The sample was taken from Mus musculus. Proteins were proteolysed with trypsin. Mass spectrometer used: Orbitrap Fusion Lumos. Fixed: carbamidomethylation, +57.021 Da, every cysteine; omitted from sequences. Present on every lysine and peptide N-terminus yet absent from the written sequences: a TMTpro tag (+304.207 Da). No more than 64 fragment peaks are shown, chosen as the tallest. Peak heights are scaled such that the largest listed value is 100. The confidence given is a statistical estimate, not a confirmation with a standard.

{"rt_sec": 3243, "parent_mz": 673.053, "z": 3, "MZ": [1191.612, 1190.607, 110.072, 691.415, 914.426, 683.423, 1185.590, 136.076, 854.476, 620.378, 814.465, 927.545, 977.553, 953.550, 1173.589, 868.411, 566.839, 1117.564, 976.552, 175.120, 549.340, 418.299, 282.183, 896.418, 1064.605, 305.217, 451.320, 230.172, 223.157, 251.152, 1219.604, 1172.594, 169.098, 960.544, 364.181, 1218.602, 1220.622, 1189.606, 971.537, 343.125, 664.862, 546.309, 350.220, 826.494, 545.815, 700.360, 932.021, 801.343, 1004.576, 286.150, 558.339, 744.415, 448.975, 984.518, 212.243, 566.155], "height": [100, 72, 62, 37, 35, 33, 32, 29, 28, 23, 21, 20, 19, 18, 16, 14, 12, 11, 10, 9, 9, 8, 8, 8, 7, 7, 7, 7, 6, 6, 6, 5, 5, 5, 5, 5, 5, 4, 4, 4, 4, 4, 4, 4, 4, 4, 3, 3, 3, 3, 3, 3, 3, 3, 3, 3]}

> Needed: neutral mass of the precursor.
It is 2016.137 Da, since (m/z − 1.00728) × 3 gives that value.

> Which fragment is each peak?
- 110.072: imm. H
- 136.076: imm. Y
- 175.120: y1
- 282.183: int(PAL)
- 286.150: y2-NH3
- 305.217: intact tag
- 350.220: int(VHL)
- 418.299: b1
- 545.815: b7^2
- 549.340: b2
- 620.378: b3
- 683.423: y6
- 691.415: b4
- 814.465: y7
- 854.476: b5
- 927.545: y8
- 953.550: b6
- 1064.605: y9

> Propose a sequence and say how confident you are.
LMAAYVHLMPALVQR - 0.99

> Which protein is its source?
Mitochondrial import inner membrane translocase subunit Tim10 B (Timm10b, Q9WV96), residues 60 to 74; number of other genes with the same peptide: 1.

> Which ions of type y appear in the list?
y1, y6, y7, y8 and y9.

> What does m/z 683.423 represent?
The peak at m/z 683.423 belongs to y6, i.e. the last 6 residues (PALVQR), charge 1+.